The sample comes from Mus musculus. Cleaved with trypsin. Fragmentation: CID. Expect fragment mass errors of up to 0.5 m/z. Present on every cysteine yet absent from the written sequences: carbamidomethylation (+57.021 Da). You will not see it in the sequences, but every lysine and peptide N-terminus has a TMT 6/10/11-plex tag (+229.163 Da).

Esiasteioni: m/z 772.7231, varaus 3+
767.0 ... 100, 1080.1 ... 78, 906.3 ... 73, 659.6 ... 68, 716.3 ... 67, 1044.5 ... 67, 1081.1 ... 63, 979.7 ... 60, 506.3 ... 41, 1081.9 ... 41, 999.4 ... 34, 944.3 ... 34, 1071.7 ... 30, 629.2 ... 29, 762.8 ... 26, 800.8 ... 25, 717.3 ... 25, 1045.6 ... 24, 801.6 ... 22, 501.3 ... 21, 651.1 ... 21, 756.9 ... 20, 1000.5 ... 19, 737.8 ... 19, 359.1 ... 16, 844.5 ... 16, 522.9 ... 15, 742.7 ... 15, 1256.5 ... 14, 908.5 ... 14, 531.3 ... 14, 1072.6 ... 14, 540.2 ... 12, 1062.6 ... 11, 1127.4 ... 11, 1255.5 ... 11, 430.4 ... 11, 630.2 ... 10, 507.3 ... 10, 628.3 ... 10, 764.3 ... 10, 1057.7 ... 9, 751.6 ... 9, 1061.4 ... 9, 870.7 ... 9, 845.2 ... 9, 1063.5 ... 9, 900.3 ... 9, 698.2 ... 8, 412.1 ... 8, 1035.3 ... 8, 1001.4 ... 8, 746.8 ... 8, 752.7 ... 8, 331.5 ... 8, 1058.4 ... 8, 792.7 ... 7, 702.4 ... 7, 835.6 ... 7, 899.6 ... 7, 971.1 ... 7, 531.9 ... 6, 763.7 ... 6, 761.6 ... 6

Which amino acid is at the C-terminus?
R (arginine).

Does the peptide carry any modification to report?
No, none.

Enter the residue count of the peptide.
Its length is 20 residues.

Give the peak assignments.
b1 = 359.1; b2-H2O = 412.1; b3 = 501.3; y4 = 506.3; y4 13C = 507.3; y10²⁺ = 531.3; b10²⁺ = 628.3; b4 = 629.2; b4 13C = 630.2; y12²⁺ = 659.6; b5-H2O = 698.2; y6-NH3 = 702.4; b5 = 716.3; b5 13C = 717.3; b13²⁺ = 764.3; parent-H2O³⁺ = 767.0; y15²⁺ = 800.8; y16-H2O²⁺ = 835.6; y16²⁺ = 844.5; y17-H2O²⁺ = 899.6; b16²⁺ = 906.3; y17²⁺ = 908.5; y18²⁺ = 944.3; y19²⁺ = 979.7; b8 = 999.4; b8 13C = 1000.5; y10 = 1061.4; b19-H2O²⁺ = 1062.6; b19²⁺ = 1071.7; b9 = 1127.4; b10 = 1255.5

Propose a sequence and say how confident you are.
EAAQSPGEQQPSSAGRPSFR
Estimated confidence: secure, 99%